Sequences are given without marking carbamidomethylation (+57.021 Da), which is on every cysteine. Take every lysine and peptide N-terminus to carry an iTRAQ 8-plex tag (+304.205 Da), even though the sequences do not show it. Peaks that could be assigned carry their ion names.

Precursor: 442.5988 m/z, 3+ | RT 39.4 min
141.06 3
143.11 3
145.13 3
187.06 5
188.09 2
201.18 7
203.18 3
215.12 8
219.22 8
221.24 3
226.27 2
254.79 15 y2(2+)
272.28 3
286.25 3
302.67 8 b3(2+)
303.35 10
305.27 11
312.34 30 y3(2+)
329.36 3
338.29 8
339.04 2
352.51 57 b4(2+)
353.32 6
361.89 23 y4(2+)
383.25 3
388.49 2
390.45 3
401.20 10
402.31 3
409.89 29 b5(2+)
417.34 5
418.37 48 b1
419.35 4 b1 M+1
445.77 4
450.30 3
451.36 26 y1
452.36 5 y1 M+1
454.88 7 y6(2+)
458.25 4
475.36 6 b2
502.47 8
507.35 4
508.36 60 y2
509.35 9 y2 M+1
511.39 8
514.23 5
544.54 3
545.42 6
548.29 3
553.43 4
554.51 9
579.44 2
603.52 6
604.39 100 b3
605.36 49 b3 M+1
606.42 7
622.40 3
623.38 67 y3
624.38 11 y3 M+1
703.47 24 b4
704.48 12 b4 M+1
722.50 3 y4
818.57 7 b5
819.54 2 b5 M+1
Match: IGEVDGK
Assignment confidence: possible
Other possibilities: LGEVDGK (possible)
Observed mass: 1324.775 Da

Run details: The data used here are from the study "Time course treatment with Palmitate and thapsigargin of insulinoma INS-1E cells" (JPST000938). Source organism: Rattus rattus. Recorded for this sample: material: INS-1E insulinoma cells; strain: INS-1E. Digestion enzyme: trypsin. MS instrument: LTQ Orbitrap Velos | fragmentation: CID. The fragment scans are low resolution (about ±0.5 m/z).